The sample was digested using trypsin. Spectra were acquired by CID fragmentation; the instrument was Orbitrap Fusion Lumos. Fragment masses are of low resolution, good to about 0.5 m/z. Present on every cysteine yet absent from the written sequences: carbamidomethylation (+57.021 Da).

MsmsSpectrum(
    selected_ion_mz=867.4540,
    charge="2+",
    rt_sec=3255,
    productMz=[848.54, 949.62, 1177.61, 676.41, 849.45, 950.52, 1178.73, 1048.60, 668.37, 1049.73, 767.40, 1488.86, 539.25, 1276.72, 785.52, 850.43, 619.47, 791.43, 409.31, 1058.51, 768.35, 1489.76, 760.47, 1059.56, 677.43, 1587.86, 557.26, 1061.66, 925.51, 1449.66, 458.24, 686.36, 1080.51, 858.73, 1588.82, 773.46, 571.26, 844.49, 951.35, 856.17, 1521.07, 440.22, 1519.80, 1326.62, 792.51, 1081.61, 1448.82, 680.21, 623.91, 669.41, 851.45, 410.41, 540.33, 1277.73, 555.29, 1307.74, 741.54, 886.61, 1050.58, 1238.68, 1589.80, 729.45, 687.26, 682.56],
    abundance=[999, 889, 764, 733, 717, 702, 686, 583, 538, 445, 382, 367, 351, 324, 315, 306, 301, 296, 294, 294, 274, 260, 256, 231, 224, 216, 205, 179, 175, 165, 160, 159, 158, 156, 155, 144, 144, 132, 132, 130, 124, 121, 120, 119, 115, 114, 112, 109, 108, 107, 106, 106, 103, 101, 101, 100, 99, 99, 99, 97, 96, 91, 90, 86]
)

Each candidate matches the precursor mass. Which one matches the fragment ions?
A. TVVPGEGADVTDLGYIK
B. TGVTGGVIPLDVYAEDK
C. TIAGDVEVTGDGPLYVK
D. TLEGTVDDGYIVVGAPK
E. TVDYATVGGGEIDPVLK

TIAGDVEVTGDGPLYVK (C). Per candidate, the matched b and y ions number 4 for A, 2 for B, 20 for C, 3 for D and 4 for E.

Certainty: near certain
Peak identities:
409.31  y3
410.41  y3 isotope
440.22  b5-H2O
458.24  b5
539.25  b6-H2O
540.33  b6-H2O isotope
557.26  b6
619.47  y5
668.37  b7-H2O
669.41  b7-H2O isotope
676.41  y6
677.43  y6 isotope
686.36  b7
687.26  b7 isotope
760.47  y15^2+
767.40  b8-H2O
773.46  y7-H2O
785.52  b8
791.43  y7
792.51  y7 isotope
848.54  y8
858.73  parent-H2O^2+
886.61  b9
925.51  b10-H2O
949.62  y9
1048.60  y10
1049.73  y10 isotope
1058.51  b11
1059.56  b11 isotope
1177.61  y11
1178.73  y11 isotope
1276.72  y12
1277.73  y12 isotope
1307.74  b14-H2O
1448.82  y14
1488.86  b15
1489.76  b15 isotope
1519.80  y15
1587.86  b16
1588.82  b16 isotope